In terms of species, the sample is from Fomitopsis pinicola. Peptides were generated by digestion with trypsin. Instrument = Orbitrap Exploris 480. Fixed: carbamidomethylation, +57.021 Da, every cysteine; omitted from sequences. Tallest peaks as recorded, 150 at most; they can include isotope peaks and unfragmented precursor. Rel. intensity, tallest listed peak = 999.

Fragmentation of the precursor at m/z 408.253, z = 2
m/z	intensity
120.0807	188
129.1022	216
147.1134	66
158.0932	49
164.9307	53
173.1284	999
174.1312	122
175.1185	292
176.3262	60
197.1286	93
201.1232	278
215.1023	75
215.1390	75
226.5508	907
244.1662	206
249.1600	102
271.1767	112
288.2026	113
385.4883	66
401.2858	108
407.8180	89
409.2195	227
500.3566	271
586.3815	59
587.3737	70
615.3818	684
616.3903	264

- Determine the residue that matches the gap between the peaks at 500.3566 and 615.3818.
  The gap amounts to 115.0252; the matching residue is aspartate (D) at residue mass 115.0269.

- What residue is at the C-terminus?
  Arginine (R)

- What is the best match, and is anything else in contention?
  SLDVILR (0.99)

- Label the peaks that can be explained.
  y1-17	158.0932
a2	173.1284
a2 13C	174.1312
y1	175.1185
b2	201.1232
int DV	215.1023
y2-17	271.1767
y2	288.2026
y3	401.2858
y4	500.3566
y5	615.3818
y5 13C	616.3903

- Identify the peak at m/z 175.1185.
  It is y1 at m/z 175.1185: the last residue (R), charge 1+.

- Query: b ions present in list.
  b2.